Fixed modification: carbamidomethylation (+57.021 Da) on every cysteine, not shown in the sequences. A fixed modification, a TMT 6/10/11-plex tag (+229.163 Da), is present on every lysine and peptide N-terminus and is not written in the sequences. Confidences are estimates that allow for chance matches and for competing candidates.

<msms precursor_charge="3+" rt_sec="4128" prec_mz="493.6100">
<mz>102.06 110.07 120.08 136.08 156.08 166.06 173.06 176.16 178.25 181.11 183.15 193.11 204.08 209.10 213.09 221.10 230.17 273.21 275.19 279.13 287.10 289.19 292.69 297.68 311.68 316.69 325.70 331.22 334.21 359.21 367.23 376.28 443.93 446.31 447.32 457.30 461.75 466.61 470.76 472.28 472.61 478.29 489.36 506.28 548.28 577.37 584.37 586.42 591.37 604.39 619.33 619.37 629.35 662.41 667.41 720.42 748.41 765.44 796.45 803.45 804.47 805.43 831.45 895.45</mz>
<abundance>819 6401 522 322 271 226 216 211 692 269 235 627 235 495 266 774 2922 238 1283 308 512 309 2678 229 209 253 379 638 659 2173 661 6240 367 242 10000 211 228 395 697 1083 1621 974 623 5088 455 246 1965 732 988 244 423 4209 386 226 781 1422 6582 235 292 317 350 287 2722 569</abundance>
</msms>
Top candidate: EFLEM(+15.99)HAK (confident, 99%)
Formula: C61[13C]8H109N13[15N]2O18S; Mass error: +5.2 ppm; Share of listed intensity explained: 80%; Bonds covered: 7 of 7; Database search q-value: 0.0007; Protein match: ABC transporter related (Dhaf_4261, B8FUJ6); Residues: 182-189; Protein's organism: Desulfitobacterium hafniense; Residues the ladder does not order: none
What each peak is: {"imm E": 102.06, "imm H": 110.07, "imm F": 120.08, "int(HA-CO)": 181.11, "int(HA)": 209.10, "tag ion": 230.17, "y3++": 292.69, "a1": 331.22, "b1": 359.21, "y1": 376.28, "y2": 447.32, "p-CH4SO+++": 472.28, "p-CH4SO+++ M+1": 472.61, "a2": 478.29, "b2": 506.28, "y3": 584.37, "a3": 591.37, "b3": 619.37, "y4-CH4SO": 667.41, "a4": 720.42, "b4": 748.41, "y5-CH4SO": 796.45, "b5-CH4SO": 831.45, "b5": 895.45}

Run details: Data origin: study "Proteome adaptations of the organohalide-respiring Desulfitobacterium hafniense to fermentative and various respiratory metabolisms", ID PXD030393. The biological material was derived from Desulfitobacterium hafniense DCB-2. Conditions of this sample: strain: DCB-2; material: cells; extract: OFF-Gel peptide fraction; fraction: 05. Proteins were subjected to digestion with trypsin. Acquired on Orbitrap Fusion Lumos with HCD.